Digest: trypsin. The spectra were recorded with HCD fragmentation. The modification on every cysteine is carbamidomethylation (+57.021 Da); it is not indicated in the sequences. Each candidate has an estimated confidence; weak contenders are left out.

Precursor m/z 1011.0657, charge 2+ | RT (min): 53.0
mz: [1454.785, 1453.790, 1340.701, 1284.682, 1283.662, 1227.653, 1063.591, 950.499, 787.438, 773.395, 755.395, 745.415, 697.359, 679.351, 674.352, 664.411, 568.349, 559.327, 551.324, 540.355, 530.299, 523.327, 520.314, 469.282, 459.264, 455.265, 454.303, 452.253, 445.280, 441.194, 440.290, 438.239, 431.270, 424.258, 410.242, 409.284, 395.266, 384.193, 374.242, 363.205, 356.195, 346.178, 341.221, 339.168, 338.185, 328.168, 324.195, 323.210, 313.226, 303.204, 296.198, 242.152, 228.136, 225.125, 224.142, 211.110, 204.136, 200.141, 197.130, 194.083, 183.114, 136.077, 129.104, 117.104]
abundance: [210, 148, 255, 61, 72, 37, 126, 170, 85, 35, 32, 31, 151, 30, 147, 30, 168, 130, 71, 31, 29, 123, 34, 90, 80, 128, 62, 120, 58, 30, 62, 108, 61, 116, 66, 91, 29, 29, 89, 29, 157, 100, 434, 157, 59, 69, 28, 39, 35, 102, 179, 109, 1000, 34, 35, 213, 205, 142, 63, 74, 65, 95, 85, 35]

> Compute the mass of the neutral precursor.
Multiplying (m/z − 1.00728) by 2 gives a neutral mass of 2020.117 Da.

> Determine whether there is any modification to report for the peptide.
No, there is none to report.

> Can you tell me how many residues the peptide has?
It contains 19 residues.

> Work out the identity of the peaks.
129.104 [y1-H2O], 136.077 [imm(Y)], 200.141 [a2], 204.136 [y2], 211.110 [b2-NH3], 228.136 [b2], 242.152 [internal-QL], 303.204 [y3], 313.226 [a3], 323.210 [b3-H2O], 324.195 [b3-NH3], 341.221 [b3], 356.195 [internal-QLN], 374.242 [y4], 438.239 [b4-NH3], 445.280 [y5], 454.303 [internal-LNII], 455.265 [b4], 469.282 [internal-QLNI], 540.355 [a5], 551.324 [b5-NH3], 559.327 [y6], 568.349 [b5], 664.411 [b6-NH3], 674.352 [y7], 787.438 [y8], 950.499 [y9], 1063.591 [y10], 1283.662 [y12], 1340.701 [y13], 1453.790 [y14], 1454.785 [y14 M+1]

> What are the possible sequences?
- VQLNIIGGYIYLDNAAVGK	secure

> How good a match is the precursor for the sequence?
By calculation the m/z is 1011.0569, which means an error of +8.7 ppm.

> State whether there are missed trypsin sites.
No missed sites.